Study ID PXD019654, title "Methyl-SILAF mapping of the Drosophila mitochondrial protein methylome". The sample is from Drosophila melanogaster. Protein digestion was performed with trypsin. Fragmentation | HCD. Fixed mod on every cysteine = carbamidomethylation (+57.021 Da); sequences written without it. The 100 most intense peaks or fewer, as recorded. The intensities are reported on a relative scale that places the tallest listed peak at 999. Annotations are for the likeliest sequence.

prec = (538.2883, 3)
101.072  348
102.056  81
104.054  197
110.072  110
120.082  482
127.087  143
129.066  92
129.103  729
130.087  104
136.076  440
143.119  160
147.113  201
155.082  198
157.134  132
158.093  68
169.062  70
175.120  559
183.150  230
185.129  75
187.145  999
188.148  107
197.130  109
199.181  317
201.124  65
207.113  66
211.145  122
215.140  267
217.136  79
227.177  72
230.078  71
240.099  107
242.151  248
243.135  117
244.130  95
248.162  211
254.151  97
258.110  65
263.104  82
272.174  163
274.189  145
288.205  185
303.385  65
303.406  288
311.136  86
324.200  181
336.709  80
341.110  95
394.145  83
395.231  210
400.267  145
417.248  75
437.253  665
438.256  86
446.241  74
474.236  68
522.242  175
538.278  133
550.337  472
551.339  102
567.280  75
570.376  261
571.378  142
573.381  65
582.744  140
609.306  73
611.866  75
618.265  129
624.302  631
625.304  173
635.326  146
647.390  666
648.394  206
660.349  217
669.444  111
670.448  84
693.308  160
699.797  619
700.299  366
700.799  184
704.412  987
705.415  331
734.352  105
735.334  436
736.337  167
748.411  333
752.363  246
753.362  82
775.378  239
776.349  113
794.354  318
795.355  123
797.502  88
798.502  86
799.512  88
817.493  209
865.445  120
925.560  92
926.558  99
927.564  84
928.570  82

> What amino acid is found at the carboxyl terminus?
Lysine (K)

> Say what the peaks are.
y1 +K at 147.113 | y2 +T at 248.162 | y3 +F at 395.231 | y5 +GD at 567.280 | y6 +G at 624.302 | y7 +Q at 752.363 | y8 +I at 865.445 | b2 +II at 227.177 | b6 at 748.411 | y1-H2O at 129.103 | y1-NH3 at 130.087 | y7-H2O at 734.352 | y7-NH3 at 735.334 | a2 at 199.181 | internal GGD at 230.078 | internal DFM at 394.145 | internal KDFM at 522.242 | immonium Q at 101.072 | immonium M at 104.054 | immonium F at 120.082 | y6 13C at 625.304 | y7-NH3 13C at 736.337 | y7 13C at 753.362

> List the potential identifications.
{"IIKDFMIQGGDFTK": "99%"}

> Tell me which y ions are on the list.
y1, y2, y3, y5, y6, y7 and y8.

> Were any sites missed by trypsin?
1, C-terminal to K3.

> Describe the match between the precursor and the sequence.
Theoretical m/z 538.2850; mass error +6.2 ppm.